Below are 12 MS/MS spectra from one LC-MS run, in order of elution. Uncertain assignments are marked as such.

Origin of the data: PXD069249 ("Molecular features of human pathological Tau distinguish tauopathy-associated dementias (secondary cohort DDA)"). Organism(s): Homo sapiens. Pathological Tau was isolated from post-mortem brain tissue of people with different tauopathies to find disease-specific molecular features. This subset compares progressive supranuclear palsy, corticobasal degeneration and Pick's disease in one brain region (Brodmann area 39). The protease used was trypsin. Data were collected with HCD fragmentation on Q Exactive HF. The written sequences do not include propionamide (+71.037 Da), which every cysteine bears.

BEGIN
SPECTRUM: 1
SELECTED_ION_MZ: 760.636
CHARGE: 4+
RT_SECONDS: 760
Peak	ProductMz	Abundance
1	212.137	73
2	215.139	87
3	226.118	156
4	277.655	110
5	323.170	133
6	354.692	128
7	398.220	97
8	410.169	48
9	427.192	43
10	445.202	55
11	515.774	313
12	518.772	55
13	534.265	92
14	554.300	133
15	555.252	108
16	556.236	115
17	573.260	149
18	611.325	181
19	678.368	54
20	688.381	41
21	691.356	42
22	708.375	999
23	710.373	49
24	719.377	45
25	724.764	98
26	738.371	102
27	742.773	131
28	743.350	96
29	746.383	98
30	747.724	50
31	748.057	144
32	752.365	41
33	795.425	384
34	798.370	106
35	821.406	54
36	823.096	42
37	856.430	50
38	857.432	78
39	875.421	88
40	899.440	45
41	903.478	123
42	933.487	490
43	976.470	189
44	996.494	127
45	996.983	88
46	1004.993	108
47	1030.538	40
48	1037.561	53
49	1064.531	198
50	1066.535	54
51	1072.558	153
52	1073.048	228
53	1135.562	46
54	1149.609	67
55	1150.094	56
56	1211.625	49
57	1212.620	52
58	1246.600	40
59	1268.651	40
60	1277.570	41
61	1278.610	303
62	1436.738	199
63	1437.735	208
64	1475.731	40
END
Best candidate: QTSQQPAGPPAQQRPPPQGGPPQPGPGPQR via the M+1 peak
ID confidence: moderate
Other contenders: QTSQQPAGPPAQQRPPPQ(deam)GGPPQPGPGPQR [very low]
Observed mass: 3038.515 Da (M+1 peak)
Annotated peaks, assuming the first: 554.300 = y5, 277.655 = y5^2, 611.325 = y6, 708.375 = y7, 354.692 = y7^2, 933.487 = y9, 1030.538 = y10, 515.774 = y10^2, 1072.558 = y21^2, 747.724 = y22^3, 445.202 = b4, 573.260 = b5, 798.370 = b8, 1475.731 = b14, 738.371 = b14^2, 1004.993 = b20^2, 691.356 = y7-NH3, 427.192 = b4-H2O, 555.252 = b5-H2O, 556.236 = b5-NH3, 996.494 = b20-NH3^2, 226.118 = int(QP), 323.170 = int(PPQ), 534.265 = int(PPPQGG), 678.368 = int(PPAQQR), 748.057 = y22^3+i

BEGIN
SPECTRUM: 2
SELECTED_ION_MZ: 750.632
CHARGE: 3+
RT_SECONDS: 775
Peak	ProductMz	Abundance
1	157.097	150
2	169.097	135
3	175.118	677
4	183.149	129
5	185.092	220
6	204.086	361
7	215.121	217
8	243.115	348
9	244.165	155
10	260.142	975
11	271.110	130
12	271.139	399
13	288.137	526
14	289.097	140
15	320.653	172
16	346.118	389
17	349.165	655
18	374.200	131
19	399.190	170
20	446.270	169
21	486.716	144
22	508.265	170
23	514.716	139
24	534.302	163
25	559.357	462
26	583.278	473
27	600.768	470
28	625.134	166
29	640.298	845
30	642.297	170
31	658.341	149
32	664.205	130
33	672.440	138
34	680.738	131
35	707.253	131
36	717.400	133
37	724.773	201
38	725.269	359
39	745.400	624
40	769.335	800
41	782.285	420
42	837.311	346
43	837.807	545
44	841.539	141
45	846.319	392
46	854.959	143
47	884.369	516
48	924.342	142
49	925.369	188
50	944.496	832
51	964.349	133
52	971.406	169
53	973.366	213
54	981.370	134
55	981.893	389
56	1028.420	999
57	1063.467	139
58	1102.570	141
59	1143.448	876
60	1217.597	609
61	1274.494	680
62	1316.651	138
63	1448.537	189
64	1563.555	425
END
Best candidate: LCNGVQDCMDGSDEGPHCR via the M+1 peak
ID confidence: high
Other contenders: LCN(deam)GVQDCMDGSDEGPHCR [very low]
Elemental formula: C86H137N29O34S4
Monoisotopic mass: 2247.8766 Da
Observed mass: 2248.874 Da (M+1 peak)
Annotated peaks, assuming the first: 175.118 = y1, 349.165 = y2, 583.278 = y4, 640.298 = y5, 320.653 = y5^2, 769.335 = y6, 884.369 = y7, 971.406 = y8, 1028.420 = y9, 514.716 = y9^2, 1143.448 = y10, 1274.494 = y11, 1448.537 = y12, 724.773 = y12^2, 1563.555 = y13, 782.285 = y13^2, 846.319 = y14^2, 981.370 = y17^2, 288.137 = b2, 837.311 = y14-H2O^2, 837.807 = y14-NH3^2, 260.142 = a2, 157.097 = int(GV), 271.139 = int(NGV), 289.097 = int(CN), 346.118 = int(CNG), 725.269 = y12^2+i

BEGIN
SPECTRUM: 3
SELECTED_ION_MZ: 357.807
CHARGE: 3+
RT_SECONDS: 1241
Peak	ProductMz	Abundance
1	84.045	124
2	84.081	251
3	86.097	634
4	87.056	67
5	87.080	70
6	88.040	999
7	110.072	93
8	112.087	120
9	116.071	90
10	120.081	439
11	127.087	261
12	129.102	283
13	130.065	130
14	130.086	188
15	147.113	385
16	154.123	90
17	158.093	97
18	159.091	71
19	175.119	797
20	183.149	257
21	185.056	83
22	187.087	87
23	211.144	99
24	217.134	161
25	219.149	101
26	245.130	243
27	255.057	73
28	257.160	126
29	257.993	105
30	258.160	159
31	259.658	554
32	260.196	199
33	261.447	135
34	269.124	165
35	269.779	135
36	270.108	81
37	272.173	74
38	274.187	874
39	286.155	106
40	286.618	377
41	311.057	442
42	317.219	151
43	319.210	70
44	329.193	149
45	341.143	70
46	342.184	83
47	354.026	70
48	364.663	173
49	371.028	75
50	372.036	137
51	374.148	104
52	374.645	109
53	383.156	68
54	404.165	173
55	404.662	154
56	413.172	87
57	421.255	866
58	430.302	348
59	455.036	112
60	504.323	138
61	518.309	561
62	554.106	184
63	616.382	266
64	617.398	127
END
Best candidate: DDNGVPFVR plus an iron(III) ion in place of three protons (+52.911 Da), site not determined
ID confidence: high
Observed mass: 1070.399 Da
Annotated peaks: 175.119 = y1, 274.187 = y2, 421.255 = y3, 518.309 = y4, 259.658 = y4^2, 455.036 = b4, 554.106 = b5, 158.093 = y1-NH3, 257.160 = y2-NH3, 329.193 = y6-NH3^2, 87.056 = imm(N), 88.040 = imm(D), 112.087 = imm(R-NH3), 120.081 = imm(F)

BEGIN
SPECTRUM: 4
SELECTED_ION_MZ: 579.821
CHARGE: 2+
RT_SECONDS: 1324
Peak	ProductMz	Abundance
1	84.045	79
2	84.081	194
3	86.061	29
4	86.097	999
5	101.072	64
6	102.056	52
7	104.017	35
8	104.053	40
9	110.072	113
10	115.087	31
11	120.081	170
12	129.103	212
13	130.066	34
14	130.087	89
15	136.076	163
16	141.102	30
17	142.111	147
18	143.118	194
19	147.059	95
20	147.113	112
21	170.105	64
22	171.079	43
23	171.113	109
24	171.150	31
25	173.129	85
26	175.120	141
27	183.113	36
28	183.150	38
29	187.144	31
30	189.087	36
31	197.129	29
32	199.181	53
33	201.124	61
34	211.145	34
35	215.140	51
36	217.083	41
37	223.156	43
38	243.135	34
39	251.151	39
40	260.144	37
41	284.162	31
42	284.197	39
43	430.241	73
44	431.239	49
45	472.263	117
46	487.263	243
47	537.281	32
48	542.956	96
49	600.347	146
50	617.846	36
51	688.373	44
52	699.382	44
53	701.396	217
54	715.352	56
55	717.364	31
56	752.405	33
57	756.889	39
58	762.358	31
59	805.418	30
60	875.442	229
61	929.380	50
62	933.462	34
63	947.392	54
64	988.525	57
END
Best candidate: GIICTIGPASR
ID confidence: very high
Elemental formula: C49H87N15O15S
Monoisotopic mass: 1157.6227 Da
Observed mass: 1157.627 Da
Annotated peaks: 175.120 = y1, 430.241 = y4, 487.263 = y5, 600.347 = y6, 701.396 = y7, 875.442 = y8, 988.525 = y9, 171.113 = b2, 284.197 = b3, 143.118 = a2, 187.144 = int(TI-CO), 197.129 = int(TI-H2O), 215.140 = int(TI), 86.097 = imm(L/I)

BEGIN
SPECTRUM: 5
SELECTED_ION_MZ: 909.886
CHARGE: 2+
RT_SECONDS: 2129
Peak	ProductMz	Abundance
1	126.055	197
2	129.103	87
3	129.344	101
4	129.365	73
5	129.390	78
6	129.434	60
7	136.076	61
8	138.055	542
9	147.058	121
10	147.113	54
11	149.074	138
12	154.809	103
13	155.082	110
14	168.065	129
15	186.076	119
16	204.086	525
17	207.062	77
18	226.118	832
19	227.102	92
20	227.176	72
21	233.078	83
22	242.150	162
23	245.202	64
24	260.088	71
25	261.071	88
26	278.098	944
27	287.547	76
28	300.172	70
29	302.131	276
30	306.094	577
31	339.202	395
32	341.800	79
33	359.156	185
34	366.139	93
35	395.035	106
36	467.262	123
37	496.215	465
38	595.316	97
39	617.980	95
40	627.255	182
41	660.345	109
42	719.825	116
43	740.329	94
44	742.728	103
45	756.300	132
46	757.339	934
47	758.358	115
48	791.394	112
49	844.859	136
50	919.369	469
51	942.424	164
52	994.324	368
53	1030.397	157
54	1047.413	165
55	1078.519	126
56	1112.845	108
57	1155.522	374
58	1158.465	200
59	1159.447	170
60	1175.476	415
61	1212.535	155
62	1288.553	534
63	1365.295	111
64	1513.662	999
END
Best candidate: MCPQLQQYEMHGPEG
ID confidence: very high
Elemental formula: C76H115N21O25S3
Monoisotopic mass: 1817.7535 Da
Observed mass: 1817.757 Da
Annotated peaks: 302.131 = y3, 359.156 = y4, 496.215 = y5, 627.255 = y6, 756.300 = y7, 919.369 = y8, 1047.413 = y9, 1175.476 = y10, 1288.553 = y11, 1513.662 = y13, 757.339 = y13^2, 306.094 = b2, 1030.397 = y9-NH3, 1158.465 = y10-NH3, 278.098 = a2, 155.082 = int(GP), 226.118 = int(PQ), 227.102 = int(PE), 242.150 = int(QL), 339.202 = int(PQL), 467.262 = int(PQLQ), 595.316 = int(PQLQQ), 136.076 = imm(Y)

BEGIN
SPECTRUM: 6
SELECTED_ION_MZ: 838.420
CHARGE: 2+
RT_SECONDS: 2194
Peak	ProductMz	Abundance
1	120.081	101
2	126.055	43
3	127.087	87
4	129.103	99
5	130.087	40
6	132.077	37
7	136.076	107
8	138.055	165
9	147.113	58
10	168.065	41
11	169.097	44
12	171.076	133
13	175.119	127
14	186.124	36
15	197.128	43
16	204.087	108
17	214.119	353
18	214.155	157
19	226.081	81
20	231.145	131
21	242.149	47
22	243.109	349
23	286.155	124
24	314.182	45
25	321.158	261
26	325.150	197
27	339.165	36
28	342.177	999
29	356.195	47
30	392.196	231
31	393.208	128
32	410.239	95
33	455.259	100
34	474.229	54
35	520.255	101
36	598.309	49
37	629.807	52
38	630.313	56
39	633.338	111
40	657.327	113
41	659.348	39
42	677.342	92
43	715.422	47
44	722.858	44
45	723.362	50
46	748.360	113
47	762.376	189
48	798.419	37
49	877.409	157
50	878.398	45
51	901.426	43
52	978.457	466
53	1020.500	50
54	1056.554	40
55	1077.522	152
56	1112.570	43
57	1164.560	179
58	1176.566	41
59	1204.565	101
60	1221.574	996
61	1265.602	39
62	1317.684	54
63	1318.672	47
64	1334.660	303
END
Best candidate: VNQIGSVTES(fo)LQACK
ID confidence: moderate
Other contenders: VNQIGSVTES(fo)IQACK [very low]
Observed mass: 1674.825 Da
Annotated peaks, assuming the first: 147.113 = y1, 321.158 = y2, 392.196 = y3, 520.255 = y4, 633.338 = y5, 748.360 = y6, 877.409 = y7, 978.457 = y8, 1077.522 = y9, 1164.560 = y10, 1221.574 = y11, 1334.660 = y12, 214.119 = b2, 342.177 = b3, 455.259 = b4, 129.103 = y1-H2O, 130.087 = y1-NH3, 722.858 = y13-H2O^2, 325.150 = b3-NH3, 186.124 = a2, 314.182 = a3, 214.155 = int(QI-CO), 242.149 = int(QI), 243.109 = int(NQ), 356.195 = int(NQI), 723.362 = y13-H2O^2+i

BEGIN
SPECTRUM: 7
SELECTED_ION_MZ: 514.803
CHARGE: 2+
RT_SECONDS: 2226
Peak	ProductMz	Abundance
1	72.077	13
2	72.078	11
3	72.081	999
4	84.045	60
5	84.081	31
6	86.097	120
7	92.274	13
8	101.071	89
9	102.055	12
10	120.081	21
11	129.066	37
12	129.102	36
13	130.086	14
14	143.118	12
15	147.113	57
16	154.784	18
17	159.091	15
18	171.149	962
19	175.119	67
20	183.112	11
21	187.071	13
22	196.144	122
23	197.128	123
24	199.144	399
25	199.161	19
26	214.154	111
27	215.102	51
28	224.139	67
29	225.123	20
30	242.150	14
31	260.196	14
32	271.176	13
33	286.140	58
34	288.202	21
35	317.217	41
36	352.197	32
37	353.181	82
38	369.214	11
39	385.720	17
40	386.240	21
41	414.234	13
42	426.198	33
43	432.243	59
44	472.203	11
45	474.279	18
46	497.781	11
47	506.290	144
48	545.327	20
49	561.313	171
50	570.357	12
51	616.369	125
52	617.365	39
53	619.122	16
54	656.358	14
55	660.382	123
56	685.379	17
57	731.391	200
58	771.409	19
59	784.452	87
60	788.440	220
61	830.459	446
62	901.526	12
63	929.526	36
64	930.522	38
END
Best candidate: VVVDALS(fo)GLK
ID confidence: high
Elemental formula: C46H81N11O15
Monoisotopic mass: 1027.5914 Da
Observed mass: 1027.591 Da
Annotated peaks: 147.113 = y1, 260.196 = y2, 317.217 = y3, 432.243 = y4, 545.327 = y5, 616.369 = y6, 731.391 = y7, 830.459 = y8, 929.526 = y9, 199.144 = b2, 129.102 = y1-H2O, 130.086 = y1-NH3, 414.234 = y4-H2O, 171.149 = a2, 506.290 = prec-NH3^2, 187.071 = int(DA), 215.102 = int(VD), 286.140 = int(VDA), 72.081 = imm(V), 84.081 = imm(K-NH3), 86.097 = imm(L/I), 930.522 = y9+i

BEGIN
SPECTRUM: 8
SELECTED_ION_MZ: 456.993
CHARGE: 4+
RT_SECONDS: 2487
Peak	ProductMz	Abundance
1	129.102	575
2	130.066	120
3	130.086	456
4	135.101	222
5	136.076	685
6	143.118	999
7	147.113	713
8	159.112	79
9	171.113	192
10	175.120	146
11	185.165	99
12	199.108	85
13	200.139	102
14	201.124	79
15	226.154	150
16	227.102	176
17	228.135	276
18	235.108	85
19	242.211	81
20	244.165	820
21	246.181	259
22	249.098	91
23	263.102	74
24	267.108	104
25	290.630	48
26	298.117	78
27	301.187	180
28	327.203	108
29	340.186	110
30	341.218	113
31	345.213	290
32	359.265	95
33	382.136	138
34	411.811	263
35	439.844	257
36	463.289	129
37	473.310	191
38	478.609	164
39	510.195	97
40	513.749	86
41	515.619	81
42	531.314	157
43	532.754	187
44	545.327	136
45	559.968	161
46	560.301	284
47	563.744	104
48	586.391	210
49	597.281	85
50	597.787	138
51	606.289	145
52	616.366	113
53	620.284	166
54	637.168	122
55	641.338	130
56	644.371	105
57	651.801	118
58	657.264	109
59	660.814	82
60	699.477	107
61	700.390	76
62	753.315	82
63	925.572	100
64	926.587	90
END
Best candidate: FDEHQS(fo)KPEILNLVK
ID confidence: high
Elemental formula: C82H129N21O26
Monoisotopic mass: 1823.9418 Da
Observed mass: 1823.943 Da
Annotated peaks: 147.113 = y1, 246.181 = y2, 359.265 = y3, 473.310 = y4, 586.391 = y5, 699.477 = y6, 925.572 = y8, 463.289 = y8^2, 478.609 = y12^3, 559.968 = y14^3, 263.102 = b2, 657.264 = b5, 563.744 = b9^2, 620.284 = b10^2, 129.102 = y1-H2O, 130.086 = y1-NH3, 235.108 = a2, 327.203 = int(NLV), 340.186 = int(PEI), 341.218 = int(ILN), 382.136 = int(DEH), 510.195 = int(DEHQ), 560.301 = y14^3+i

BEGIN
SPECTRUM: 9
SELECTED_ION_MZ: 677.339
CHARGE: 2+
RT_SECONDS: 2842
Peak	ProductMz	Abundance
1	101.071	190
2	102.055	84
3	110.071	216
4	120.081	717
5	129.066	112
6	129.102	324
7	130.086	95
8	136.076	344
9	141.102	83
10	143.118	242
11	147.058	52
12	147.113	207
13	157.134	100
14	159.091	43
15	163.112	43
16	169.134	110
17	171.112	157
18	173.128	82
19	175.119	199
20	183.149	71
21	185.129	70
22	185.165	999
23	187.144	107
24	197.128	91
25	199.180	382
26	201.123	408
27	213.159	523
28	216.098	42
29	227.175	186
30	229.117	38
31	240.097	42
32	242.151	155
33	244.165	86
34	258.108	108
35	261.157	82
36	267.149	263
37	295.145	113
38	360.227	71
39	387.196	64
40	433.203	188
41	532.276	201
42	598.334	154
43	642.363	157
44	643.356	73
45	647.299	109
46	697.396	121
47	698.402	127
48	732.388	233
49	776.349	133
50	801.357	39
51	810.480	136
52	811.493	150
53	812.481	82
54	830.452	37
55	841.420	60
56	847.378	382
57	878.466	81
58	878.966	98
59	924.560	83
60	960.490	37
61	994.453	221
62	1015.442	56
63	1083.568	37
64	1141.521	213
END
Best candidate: LVFFAEDVGS(fo)NK
ID confidence: high
Elemental formula: C62H92N14O20
Monoisotopic mass: 1352.6612 Da
Observed mass: 1352.663 Da
Annotated peaks: 147.113 = y1, 261.157 = y2, 433.203 = y4, 532.276 = y5, 647.299 = y6, 776.349 = y7, 847.378 = y8, 994.453 = y9, 1141.521 = y10, 213.159 = b2, 360.227 = b3, 129.102 = y1-H2O, 130.086 = y1-NH3, 960.490 = b9-H2O, 185.165 = a2, 102.055 = imm(E), 120.081 = imm(F)

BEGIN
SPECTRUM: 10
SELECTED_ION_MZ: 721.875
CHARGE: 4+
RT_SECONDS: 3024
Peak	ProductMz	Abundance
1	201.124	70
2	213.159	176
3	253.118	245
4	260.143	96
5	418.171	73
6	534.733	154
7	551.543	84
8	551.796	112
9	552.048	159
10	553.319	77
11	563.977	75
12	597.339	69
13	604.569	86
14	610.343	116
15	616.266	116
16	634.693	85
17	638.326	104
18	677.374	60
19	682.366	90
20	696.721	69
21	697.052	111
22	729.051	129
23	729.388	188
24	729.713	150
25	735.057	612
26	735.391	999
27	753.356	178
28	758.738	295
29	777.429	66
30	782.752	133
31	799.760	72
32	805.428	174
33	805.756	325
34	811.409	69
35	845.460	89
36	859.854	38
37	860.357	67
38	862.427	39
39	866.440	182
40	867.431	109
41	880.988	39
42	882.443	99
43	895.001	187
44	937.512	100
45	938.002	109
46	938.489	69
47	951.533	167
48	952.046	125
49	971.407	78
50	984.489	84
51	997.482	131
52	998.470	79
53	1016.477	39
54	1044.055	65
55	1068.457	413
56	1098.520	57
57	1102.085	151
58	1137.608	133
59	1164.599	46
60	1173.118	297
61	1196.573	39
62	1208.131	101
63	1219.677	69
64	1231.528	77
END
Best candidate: NSKPIHTTILNPHVHVIGEDAACIAY
ID confidence: high
Elemental formula: C128H202N36O38S
Monoisotopic mass: 2883.4701 Da
Observed mass: 2883.471 Da
Annotated peaks: 253.118 = y2, 677.374 = b6, 260.143 = b7^3, 553.319 = b10^2, 1219.677 = b11, 610.343 = b11^2, 845.460 = b15^2, 563.977 = b15^3, 895.001 = b16^2, 951.533 = b17^2, 634.693 = b17^3, 696.721 = b19^3, 1102.085 = b20^2, 735.057 = b20^3, 1137.608 = b21^2, 758.738 = b21^3, 1173.118 = b22^2, 1164.599 = b22-NH3^2, 697.052 = b19^3+i, 735.391 = b20^3+i

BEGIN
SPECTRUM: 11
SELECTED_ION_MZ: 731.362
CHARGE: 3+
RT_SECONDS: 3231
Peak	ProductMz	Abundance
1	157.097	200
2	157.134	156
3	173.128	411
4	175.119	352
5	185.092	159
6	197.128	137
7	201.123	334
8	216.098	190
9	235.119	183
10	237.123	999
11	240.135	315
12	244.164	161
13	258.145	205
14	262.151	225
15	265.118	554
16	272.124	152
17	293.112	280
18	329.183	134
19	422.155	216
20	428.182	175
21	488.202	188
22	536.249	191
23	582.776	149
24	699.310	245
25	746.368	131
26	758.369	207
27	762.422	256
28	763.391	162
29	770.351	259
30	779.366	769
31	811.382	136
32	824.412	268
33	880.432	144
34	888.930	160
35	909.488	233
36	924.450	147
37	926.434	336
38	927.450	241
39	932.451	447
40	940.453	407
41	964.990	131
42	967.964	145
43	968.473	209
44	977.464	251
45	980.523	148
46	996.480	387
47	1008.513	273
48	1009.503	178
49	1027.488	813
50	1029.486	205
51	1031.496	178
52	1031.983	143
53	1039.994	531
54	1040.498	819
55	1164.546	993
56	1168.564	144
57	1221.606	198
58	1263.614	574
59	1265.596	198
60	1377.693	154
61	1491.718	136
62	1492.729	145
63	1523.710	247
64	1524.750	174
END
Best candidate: ISGASEK(fo)DIVHSGLAYTMER
ID confidence: moderate
Other contenders: ISGAS(fo)EKDIVHSGLAYTMER [very low]
Observed mass: 2191.064 Da
Annotated peaks, assuming the first: 175.119 = y1, 536.249 = y4, 699.310 = y5, 770.351 = y6, 940.453 = y8, 1027.488 = y9, 1164.546 = y10, 582.776 = y10^2, 1263.614 = y11, 1491.718 = y13, 746.368 = y13^2, 824.412 = y14^2, 888.930 = y15^2, 932.451 = y16^2, 967.964 = y17^2, 996.480 = y18^2, 1039.994 = y19^2, 201.123 = b2, 258.145 = b3, 329.183 = b4, 240.135 = b3-H2O, 173.128 = a2, 216.098 = int(SGA), 237.123 = int(YT-CO), 265.118 = int(YT), 272.124 = int(K(fo)D), 488.202 = int(SEK(fo)D), 968.473 = y17^2+i, 1040.498 = y19^2+i, 1492.729 = y13+i

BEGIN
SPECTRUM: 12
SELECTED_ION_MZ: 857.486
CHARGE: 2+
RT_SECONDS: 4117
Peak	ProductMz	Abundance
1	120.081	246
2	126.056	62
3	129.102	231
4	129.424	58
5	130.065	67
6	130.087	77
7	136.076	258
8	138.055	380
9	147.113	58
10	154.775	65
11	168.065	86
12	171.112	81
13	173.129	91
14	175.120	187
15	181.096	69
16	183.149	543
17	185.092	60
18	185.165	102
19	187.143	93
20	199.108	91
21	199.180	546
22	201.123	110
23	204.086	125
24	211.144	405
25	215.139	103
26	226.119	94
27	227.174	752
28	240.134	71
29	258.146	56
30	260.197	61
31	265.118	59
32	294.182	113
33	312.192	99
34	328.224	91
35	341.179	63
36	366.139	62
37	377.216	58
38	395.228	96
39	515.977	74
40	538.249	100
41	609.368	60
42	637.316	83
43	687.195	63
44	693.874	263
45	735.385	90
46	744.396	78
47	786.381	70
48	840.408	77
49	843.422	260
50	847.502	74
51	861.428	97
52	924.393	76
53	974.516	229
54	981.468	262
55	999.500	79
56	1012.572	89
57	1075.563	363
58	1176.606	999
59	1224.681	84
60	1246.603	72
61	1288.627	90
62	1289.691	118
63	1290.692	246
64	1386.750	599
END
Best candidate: LLTPITTLTS(fo)EQIQK
ID confidence: low
Other contenders: LLTPITTLT(fo)SEQIQK [very low]
Observed mass: 1712.957 Da
Annotated peaks, assuming the first: 147.113 = y1, 861.428 = y7, 974.516 = y8, 1075.563 = y9, 1176.606 = y10, 1289.691 = y11, 1386.750 = y12, 693.874 = y12^2, 744.396 = y13^2, 227.174 = b2, 328.224 = b3, 129.102 = y1-H2O, 130.087 = y1-NH3, 258.146 = y2-NH3, 843.422 = y7-H2O, 735.385 = y13-H2O^2, 199.180 = a2, 171.112 = int(TP-CO), 181.096 = int(TP-H2O), 183.149 = int(PI-CO), 187.143 = int(LT-CO), 199.108 = int(TP), 211.144 = int(PI), 215.139 = int(LT), 294.182 = int(LTP-H2O), 312.192 = int(LTP)